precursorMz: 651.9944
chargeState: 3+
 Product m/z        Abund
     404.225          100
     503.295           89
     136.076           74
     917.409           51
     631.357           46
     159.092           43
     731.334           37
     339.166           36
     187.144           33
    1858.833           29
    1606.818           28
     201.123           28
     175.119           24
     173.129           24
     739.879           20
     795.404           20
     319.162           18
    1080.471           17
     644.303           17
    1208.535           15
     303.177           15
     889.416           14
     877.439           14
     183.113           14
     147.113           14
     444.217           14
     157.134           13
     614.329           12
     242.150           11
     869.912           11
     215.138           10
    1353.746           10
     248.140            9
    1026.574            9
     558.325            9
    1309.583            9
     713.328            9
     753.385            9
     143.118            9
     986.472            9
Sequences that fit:
#1 VTM[Oxidation]QNLNDRLASYLD[Carbamidomethyl]K (confidence 40%)
#2 something else (confidence 60%)
Measured neutral mass: 1952.961 Da
Peak annotations: 136.076 -> immonium Y; 147.113 -> y1+; 173.129 -> a2+; 183.113 -> b2-H2O+; 201.123 -> b2+; 319.162 -> y2+; 739.879 -> y12++; 753.385 -> y6+; 795.404 -> y13-NH3++; 877.439 -> y14++; 1606.818 -> y13+

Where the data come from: The sample comes from Arabidopsis thaliana. The sample was digested using trypsin. The instrument was Q Exactive. Multiply charged fragments may be listed at their singly charged m/z, since the data were charge-deconvoluted.